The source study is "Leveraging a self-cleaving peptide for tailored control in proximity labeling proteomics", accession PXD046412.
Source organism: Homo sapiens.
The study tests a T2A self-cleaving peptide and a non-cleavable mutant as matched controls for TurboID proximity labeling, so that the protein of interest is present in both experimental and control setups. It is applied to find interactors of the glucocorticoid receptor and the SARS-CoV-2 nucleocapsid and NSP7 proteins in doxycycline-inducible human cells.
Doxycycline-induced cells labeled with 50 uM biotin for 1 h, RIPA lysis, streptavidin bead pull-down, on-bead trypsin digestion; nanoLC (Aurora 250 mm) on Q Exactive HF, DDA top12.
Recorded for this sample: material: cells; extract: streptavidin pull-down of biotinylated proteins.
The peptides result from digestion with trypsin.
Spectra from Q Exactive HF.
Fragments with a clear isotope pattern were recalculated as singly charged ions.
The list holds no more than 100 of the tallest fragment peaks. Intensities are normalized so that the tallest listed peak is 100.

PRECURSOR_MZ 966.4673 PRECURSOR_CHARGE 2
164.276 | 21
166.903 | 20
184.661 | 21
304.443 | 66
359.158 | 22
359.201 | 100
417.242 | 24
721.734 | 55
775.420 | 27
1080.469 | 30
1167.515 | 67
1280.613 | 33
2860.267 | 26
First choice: FVYELLSWVEEMQMK
Confidence: tentative, 60%
Close rivals: another sequence or form (tentative, 40%)
Observed mass: 1930.920 Da
Matched peaks: 1080.469 (y8) | 1167.515 (y9) | 1280.613 (y10)